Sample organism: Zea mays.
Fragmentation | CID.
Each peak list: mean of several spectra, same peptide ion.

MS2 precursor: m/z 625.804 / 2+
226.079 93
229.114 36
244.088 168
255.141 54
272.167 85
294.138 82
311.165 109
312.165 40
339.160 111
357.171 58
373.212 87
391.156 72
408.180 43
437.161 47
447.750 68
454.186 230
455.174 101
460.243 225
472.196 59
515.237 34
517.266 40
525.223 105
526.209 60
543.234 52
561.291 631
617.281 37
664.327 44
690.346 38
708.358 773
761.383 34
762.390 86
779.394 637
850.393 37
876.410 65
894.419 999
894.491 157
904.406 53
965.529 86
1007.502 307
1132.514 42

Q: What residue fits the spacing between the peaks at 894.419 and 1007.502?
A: Between the peaks lies a gap of 113.083, matching leucine or isoleucine (L/I), for which the residue mass is 113.084.

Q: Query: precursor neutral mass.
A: M = (m/z − 1.00728) × 2 = 1249.593 Da.

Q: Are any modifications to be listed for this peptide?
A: No, nothing to report.

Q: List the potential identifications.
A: ENIDAFTSTPR, 0.99

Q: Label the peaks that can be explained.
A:
y2 +PR	272.17
y3 +T	373.21
y4 +S	460.24
y5 +T	561.29
y6 +F	708.36
y7 +A	779.39
y8 +D	894.42
y9 +I	1007.50
b2 +EN	244.09
b3 +I	357.17
b4 +D	472.20
b5 +A	543.23
y2-NH3	255.14
y6-H2O	690.35
y7-H2O	761.38
y8-H2O	876.41
b2-H2O	226.08
b3-H2O	339.16
b4-H2O	454.19
b4-NH3	455.17
b5-H2O	525.22
b5-NH3	526.21
a5	515.24
p-NH3²⁺	617.28
int ID	229.11